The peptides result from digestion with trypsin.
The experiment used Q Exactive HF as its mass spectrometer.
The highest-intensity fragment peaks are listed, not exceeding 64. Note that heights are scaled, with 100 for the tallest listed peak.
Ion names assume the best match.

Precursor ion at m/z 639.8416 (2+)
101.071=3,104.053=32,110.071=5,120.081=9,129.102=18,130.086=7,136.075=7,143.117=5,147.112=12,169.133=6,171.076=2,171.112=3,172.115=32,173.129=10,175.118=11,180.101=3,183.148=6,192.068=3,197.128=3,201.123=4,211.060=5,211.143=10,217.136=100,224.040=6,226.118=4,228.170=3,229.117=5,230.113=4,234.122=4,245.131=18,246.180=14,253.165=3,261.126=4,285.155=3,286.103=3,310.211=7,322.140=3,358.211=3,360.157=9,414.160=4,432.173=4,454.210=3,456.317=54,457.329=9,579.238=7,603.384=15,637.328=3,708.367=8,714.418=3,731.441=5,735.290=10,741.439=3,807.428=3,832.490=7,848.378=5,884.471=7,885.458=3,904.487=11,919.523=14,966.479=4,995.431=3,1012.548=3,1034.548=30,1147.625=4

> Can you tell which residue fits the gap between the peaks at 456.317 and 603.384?
Spacing 147.067 -> phenylalanine (F), residue mass 147.068.

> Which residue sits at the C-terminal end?
Lysine, written K.

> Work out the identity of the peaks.
ion	m/z
y1 +K	147.112
y2 +V	246.180
y4 +PI	456.317
y5 +F	603.384
y6 +Q	731.441
y7 +T	832.490
y8 +S	919.523
y9 +D	1034.548
y10 +L	1147.625
b2 +ML	245.131
b3 +D	360.157
y1-H2O	129.102
y1-NH3	130.086
y2-H2O	228.170
y6-NH3	714.418
a2	217.136
internal-PI-CO	183.148
internal-LD-CO	201.123
internal-PI	211.143
internal-LD	229.117
internal-TQ	230.113
internal-PIV	310.211
internal-FPI	358.211
internal-DSTQ	432.173
immonium Q	101.071
immonium M	104.053
immonium F	120.081

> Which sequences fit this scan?
MLDSTQFPIVK (confident, 99%)
Probably co-isolated: LRPMTGLDKPVASFLDR, 3+, precursor 639.35. Ions: y1 175.118, y5 637.328, y6 708.367, y7 807.428, y8 904.487